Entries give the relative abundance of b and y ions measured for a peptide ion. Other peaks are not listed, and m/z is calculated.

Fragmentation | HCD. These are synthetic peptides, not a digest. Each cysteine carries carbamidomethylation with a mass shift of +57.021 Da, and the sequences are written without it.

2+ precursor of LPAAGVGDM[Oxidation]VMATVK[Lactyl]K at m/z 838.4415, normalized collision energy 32
147.11/0.575 = y1
211.14/0.674 = b2
282.18/0.611 = b3
347.23/1.000 = y2
353.22/0.266 = b4
410.24/0.229 = b5
446.30/0.179 = y3
509.31/0.156 = b6
547.34/0.261 = y4
618.38/0.233 = y5
681.36/0.135 = b8
697.85/0.093 = y13++
781.90/0.129 = y15++
828.39/0.094 = b9
848.49/0.033 = y7
995.53/0.157 = y8
1058.50/0.026 = b11
1110.55/0.015 = y9
1129.54/0.034 = b12
1167.57/0.647 = y10
1230.59/0.030 = b13
1266.64/0.101 = y11
1323.66/0.099 = y12
1329.65/0.053 = b14
1394.70/0.042 = y13

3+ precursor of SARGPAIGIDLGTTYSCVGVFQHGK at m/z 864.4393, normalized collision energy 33
147.11/0.038 = y1
159.08/0.029 = b2
204.13/0.201 = y2
341.19/0.579 = y3
436.24/0.037 = y8++
469.25/0.199 = y4
540.29/0.031 = b6
559.77/0.051 = y10++
616.32/0.644 = y5
641.31/0.036 = y11++
691.83/0.056 = y12++
715.39/0.142 = y6
742.35/0.049 = y13++
770.86/0.123 = y14++
772.41/1.000 = y7
827.41/0.137 = y15++
871.48/0.296 = y8
884.92/0.142 = y16++
969.97/0.341 = y18++
1031.51/0.356 = y9
1118.54/0.866 = y10
1281.60/0.632 = y11
1382.65/0.454 = y12
1483.70/0.206 = y13
1540.72/0.633 = y14
1653.81/0.182 = y15
1768.83/0.217 = y16
1938.94/0.090 = y18

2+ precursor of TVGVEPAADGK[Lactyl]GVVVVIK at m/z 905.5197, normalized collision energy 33
147.11/0.169 = y1
201.12/0.495 = b2
258.14/0.762 = b3
260.20/0.205 = y2
357.21/0.243 = b4
359.27/0.174 = y3
458.33/0.170 = y4
486.26/0.123 = b5
557.40/0.154 = y5
577.79/0.015 = b12++
583.31/0.020 = b6
654.35/0.019 = b7
656.47/0.040 = y6
662.90/0.393 = y13++
713.49/0.256 = y7
725.38/0.016 = b8
726.39/0.010 = b15++
840.41/0.014 = b9
897.43/0.052 = b10
913.61/0.060 = y8
970.63/0.314 = y9
1085.66/0.230 = y10
1097.55/0.016 = b11
1154.57/0.016 = b12
1156.69/0.213 = y11
1227.73/0.130 = y12
1253.64/0.029 = b13
1324.78/1.000 = y13
1352.71/0.014 = b14
1453.83/0.192 = y14
1609.92/0.048 = y16

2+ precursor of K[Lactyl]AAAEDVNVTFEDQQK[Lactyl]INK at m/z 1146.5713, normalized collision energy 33
261.16/0.316 = y2
272.16/0.323 = b2
343.20/1.000 = b3
414.23/0.175 = b4
574.36/0.337 = y4
658.30/0.276 = b6
830.47/0.163 = y6
945.50/0.192 = y7
970.48/0.208 = b9
1074.54/0.258 = y8
1221.61/0.310 = y9
1322.66/0.586 = y10
1535.77/0.353 = y12
1634.84/0.168 = y13

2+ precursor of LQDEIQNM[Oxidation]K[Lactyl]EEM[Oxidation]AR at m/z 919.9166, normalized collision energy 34
175.12/0.646 = y1
242.15/0.986 = b2
246.16/0.332 = y2
357.18/1.000 = b3
486.22/0.683 = b4
522.23/0.547 = y4
651.28/0.498 = y5
851.39/0.537 = y6
998.43/0.222 = y7
1240.53/0.522 = y9
1353.61/0.229 = y10
1597.68/0.208 = y12

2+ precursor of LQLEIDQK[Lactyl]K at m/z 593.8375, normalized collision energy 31
147.11/0.322 = y1
242.15/1.000 = b2
347.23/0.244 = y2
355.23/0.205 = b3
473.27/0.103 = y7++
475.29/0.110 = y3
484.28/0.067 = b4
590.31/0.261 = y4
597.36/0.033 = b5
703.40/0.410 = y5
712.39/0.012 = b6
832.44/0.351 = y6
945.53/0.640 = y7

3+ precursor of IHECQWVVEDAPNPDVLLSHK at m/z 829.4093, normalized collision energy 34
147.11/0.491 = y1
251.15/0.375 = b2
284.17/0.179 = y2
371.20/0.272 = y3
380.19/0.116 = b3
427.68/0.204 = b6++
454.76/0.139 = y8++
477.22/0.161 = b7++
484.29/0.192 = y4
511.79/0.124 = y9++
560.31/0.176 = y10++
597.37/0.154 = y5
668.28/0.491 = b5
696.44/0.191 = y6
854.36/0.842 = b6
908.52/1.000 = y8
953.43/0.974 = b7
1052.50/0.356 = b8
1119.62/0.824 = y10
1181.54/0.166 = b9
1190.65/0.328 = y11
1305.68/0.211 = y12
1367.60/0.366 = b11
1533.79/0.099 = y14

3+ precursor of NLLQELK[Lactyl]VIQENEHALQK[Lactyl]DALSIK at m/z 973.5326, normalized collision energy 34
147.11/0.175 = y1
228.13/0.419 = b2
260.20/0.153 = y2
341.22/0.391 = b3
347.23/0.123 = y3
460.31/0.057 = y4
469.28/0.031 = b4
531.35/0.108 = y5
598.32/0.060 = b5
646.38/0.042 = y6
834.43/0.053 = y14++
846.49/0.067 = y7
898.46/0.043 = y15++
955.00/0.110 = y16++
974.55/1.000 = y8
1004.54/0.165 = y17++
1087.64/0.096 = y9
1104.60/0.097 = y18++
1158.67/0.099 = y10
1161.14/0.042 = y19++
1295.73/0.062 = y11
1538.82/0.063 = y13
1909.00/0.043 = y16

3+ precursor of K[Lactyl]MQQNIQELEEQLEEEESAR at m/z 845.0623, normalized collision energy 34
175.12/0.290 = y1
246.16/0.126 = y2
294.64/0.022 = b4++
332.16/0.157 = b2
333.19/0.323 = y3
351.67/0.092 = b5++
408.21/0.119 = b6++
460.22/0.218 = b3
462.23/0.320 = y4
472.24/0.070 = b7++
481.72/0.012 = y8++
536.76/0.245 = b8++
588.28/0.173 = b4
591.27/0.375 = y5
702.32/0.482 = b5
720.32/0.595 = y6
815.41/0.441 = b6
849.36/1.000 = y7
943.47/0.096 = b7
962.44/0.707 = y8
1072.51/0.274 = b8
1090.50/0.323 = y9
1185.59/0.013 = b9
1219.54/0.411 = y10
1314.64/0.012 = b10
1348.59/0.297 = y11
1443.68/0.016 = b11
1461.67/0.092 = y12
1590.71/0.067 = y13

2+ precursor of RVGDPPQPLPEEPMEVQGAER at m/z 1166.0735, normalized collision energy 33
175.12/0.040 = y1
313.20/0.013 = b3
428.23/1.000 = b4
432.22/0.011 = y4
659.35/0.024 = y6
750.39/0.012 = b7
952.46/0.014 = y17++
1016.48/0.048 = y9
1145.53/0.011 = y10
1315.66/0.020 = b12
1371.62/0.014 = y12
1581.76/0.023 = y14
1903.92/0.259 = y17

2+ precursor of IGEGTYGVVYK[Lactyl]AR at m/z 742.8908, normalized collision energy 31
171.11/0.342 = b2
175.12/0.330 = y1
246.16/0.124 = y2
300.16/0.126 = b3
357.18/0.054 = b4
404.24/0.012 = y6++
446.27/0.156 = y3
458.22/0.045 = b5
564.81/0.010 = y9++
609.34/0.411 = y4
621.29/0.029 = b6
708.40/0.845 = y5
777.38/0.028 = b8
807.47/0.211 = y6
864.49/1.000 = y7
876.45/0.002 = b9
1027.56/0.625 = y8
1128.60/0.126 = y9
1185.63/0.290 = y10
1314.67/0.048 = y11
1371.69/0.208 = y12

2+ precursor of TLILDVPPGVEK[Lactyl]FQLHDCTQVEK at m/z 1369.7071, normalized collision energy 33
147.11/0.057 = y1
215.14/1.000 = b2
276.16/0.042 = y2
328.22/0.475 = b3
375.22/0.102 = y3
441.31/0.106 = b4
556.33/0.220 = b5

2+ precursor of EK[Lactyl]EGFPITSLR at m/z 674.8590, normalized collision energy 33
175.12/0.114 = y1
288.20/0.025 = y2
330.17/0.155 = b2
343.71/0.042 = y6++
375.24/0.048 = y3
417.25/0.008 = y7++
459.21/0.040 = b3
476.28/0.114 = y4
516.23/0.020 = b4
589.37/0.047 = y5
663.30/0.008 = b5
686.42/1.000 = y6
833.49/0.093 = y7
890.51/0.430 = y8
1019.55/0.522 = y9

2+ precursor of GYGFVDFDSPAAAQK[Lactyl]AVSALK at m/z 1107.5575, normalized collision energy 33
147.11/0.254 = y1
221.09/0.491 = b2
260.20/0.167 = y2
278.11/0.963 = b3
331.23/0.134 = y3
418.27/0.581 = y4
425.18/0.241 = b4
517.33/0.300 = y5
524.25/0.050 = b5
588.37/0.436 = y6
613.86/0.048 = y12++
639.28/0.053 = b6
657.37/0.043 = y13++
788.49/0.334 = y7
916.55/0.228 = y8
987.58/0.410 = y9
1058.62/0.246 = y10
1129.66/0.112 = y11
1226.71/1.000 = y12
1313.74/0.507 = y13
1428.77/0.370 = y14
1575.84/0.215 = y15
1690.86/0.334 = y16
1789.93/0.088 = y17